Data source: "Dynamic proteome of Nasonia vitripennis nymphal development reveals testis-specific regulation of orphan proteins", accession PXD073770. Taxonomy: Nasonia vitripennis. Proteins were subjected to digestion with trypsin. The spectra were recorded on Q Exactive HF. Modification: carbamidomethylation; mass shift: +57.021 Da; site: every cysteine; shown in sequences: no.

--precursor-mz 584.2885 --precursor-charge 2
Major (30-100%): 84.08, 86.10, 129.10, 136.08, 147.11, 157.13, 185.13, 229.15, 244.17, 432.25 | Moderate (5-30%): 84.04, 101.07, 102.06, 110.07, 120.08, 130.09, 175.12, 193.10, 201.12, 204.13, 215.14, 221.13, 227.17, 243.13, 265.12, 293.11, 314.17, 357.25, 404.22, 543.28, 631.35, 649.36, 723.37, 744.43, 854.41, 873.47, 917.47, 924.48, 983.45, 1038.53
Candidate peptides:
#1 ALEMYQPSTK: very high
Mods: none; Precursor mass error: -1.5 ppm; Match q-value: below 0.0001; Protein: Dipeptidyl peptidase 3 (100117644, A0A7M7H393); Species: Nasonia vitripennis
Peak annotations: y1-H2O 129.10; imm Y 136.08; imm L/I 86.10; a2 157.13; imm K-NH3 84.08; y4 432.25; b2 185.13; y1 147.11; y7 854.41; y8 983.45; y1-NH3 130.09; y6 723.37; imm E 102.06; internal LE-CO 215.14; imm Q 101.07; b3 314.17; y5-NH3 543.28; internal LE 243.13; imm E-H2O 84.04